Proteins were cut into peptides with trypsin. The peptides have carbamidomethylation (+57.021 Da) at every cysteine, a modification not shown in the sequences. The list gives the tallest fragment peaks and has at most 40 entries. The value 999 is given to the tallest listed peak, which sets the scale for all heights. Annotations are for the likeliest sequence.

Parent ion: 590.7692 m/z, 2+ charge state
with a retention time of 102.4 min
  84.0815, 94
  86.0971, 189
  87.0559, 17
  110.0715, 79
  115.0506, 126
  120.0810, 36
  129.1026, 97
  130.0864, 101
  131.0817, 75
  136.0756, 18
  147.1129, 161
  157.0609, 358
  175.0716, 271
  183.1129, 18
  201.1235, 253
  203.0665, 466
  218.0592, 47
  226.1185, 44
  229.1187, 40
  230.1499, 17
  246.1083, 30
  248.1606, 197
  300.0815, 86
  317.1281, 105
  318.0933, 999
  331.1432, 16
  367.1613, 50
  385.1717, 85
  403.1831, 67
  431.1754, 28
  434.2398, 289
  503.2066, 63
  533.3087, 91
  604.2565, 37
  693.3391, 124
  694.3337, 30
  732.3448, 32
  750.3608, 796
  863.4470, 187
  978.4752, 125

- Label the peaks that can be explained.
  84.08 imm K-NH3
86.10 imm L/I
129.10 y1-H2O+
130.09 y1-NH3+
147.11 y1+
175.07 a2+
201.12 DL-CO internal
203.07 b2+
218.06 GC internal
229.12 DL internal
230.15 y2-H2O+
248.16 y2+
300.08 b3-H2O+
317.13 GCV internal
318.09 b3+
331.14 LGC internal
403.18 a4+
431.18 b4+
434.24 y3+
503.21 GCVW internal
533.31 y4+
693.34 y5+
732.34 y6-H2O+
750.36 y6+
863.45 y7+
978.48 y8+

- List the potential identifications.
  SDDLGCVWTK (prob. 0.99)

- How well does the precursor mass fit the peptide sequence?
  The error is +0.7 ppm relative to the theoretical m/z of 590.7688.

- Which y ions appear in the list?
  y1, y2, y3, y4, y5, y6, y7 and y8.

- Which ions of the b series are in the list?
  b2, b3 and b4.